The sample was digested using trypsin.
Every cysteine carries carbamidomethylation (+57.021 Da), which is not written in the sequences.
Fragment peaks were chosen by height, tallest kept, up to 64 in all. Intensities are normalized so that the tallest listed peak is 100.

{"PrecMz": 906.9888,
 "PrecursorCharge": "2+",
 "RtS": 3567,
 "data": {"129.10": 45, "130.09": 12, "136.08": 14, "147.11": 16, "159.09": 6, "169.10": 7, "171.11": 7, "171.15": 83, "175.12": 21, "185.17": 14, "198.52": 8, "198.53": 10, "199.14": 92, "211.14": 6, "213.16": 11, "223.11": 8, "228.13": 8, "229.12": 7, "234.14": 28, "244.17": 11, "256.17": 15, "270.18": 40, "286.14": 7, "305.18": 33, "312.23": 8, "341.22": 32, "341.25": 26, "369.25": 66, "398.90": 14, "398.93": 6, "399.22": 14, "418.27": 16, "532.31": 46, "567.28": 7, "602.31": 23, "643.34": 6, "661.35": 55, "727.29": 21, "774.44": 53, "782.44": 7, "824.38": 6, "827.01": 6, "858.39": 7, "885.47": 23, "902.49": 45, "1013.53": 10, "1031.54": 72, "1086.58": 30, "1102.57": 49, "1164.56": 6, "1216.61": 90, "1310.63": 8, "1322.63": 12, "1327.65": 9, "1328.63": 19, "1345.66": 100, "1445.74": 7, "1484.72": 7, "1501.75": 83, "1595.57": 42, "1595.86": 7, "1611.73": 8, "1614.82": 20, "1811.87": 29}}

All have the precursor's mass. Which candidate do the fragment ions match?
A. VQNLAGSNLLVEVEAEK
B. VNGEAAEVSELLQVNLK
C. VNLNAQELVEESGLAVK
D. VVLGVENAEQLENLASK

Best fit: D
Tally of matched b and y ions: 2 for A, 1 for B, 1 for C and 17 for D.

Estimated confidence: 99%
Interpreted peaks: 147.11 is y1 | 234.14 is y2 | 305.18 is y3 | 418.27 is y4 | 532.31 is y5 | 661.35 is y6 | 774.44 is y7 | 902.49 is y8 | 1031.54 is y9 | 1102.57 is y10 | 1216.61 is y11 | 1345.66 is y12 | 1501.75 is y14 | 199.14 is b2 | 312.23 is b3 | 369.25 is b4 | 782.44 is b8 | 129.10 is y1-H2O | 130.09 is y1-NH3 | 643.34 is y6-H2O | 885.47 is y8-NH3 | 1013.53 is y9-H2O | 1327.65 is y12-H2O | 1328.63 is y12-NH3 | 1484.72 is y14-NH3 | 171.15 is a2 | 341.25 is a4 | 171.11 is int(LG) | 185.17 is int(VL-CO) | 213.16 is int(VL) | 228.13 is int(NL) | 229.12 is int(VE) | 270.18 is int(VLG) | 286.14 is int(GVE) | 399.22 is int(LGVE)